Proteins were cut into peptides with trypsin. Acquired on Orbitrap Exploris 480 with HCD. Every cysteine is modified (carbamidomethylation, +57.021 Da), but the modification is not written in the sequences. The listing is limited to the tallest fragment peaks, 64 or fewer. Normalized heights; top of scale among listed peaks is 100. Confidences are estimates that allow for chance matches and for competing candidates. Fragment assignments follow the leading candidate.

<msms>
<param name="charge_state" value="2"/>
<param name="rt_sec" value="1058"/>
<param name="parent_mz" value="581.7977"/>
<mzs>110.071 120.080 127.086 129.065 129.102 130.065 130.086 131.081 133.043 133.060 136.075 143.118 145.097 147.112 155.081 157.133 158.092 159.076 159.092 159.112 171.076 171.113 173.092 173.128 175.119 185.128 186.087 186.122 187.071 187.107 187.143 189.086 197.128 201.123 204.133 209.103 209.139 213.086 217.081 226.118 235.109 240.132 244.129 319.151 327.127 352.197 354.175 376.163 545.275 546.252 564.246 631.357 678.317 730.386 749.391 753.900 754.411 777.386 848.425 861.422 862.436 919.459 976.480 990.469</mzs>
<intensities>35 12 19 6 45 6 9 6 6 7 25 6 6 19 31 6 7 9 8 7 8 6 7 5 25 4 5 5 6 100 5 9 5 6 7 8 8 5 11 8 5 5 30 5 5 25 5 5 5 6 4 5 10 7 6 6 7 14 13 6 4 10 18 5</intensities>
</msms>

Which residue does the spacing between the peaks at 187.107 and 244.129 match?
The interval measures 57.022 and matches glycine (G), residue mass 57.021.

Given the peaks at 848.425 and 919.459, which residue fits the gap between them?
Observed difference: 71.034. Matching residue: alanine (A). Residue mass: 71.037.

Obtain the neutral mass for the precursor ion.
Neutral mass: 1161.581 Da; formula: (m/z − 1.00728) × 2.

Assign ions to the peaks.
y2 = 187.11, imm H = 110.07, y3 = 244.13, b3 = 352.20, b10 = 976.48, b7 = 777.39, b8 = 848.43, b9 = 919.46, b6 = 678.32, y3-H2O = 226.12, a7 = 749.39, b2-H2O = 197.13, a2 = 187.14, PDN internal = 327.13

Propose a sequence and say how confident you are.
  TLHPDNVAAGPA - confident

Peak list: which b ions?
b3, b6, b7, b8, b9 and b10.

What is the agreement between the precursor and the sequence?
From the calculated m/z, 581.7962, an error of +2.6 ppm follows.

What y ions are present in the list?
y2 and y3.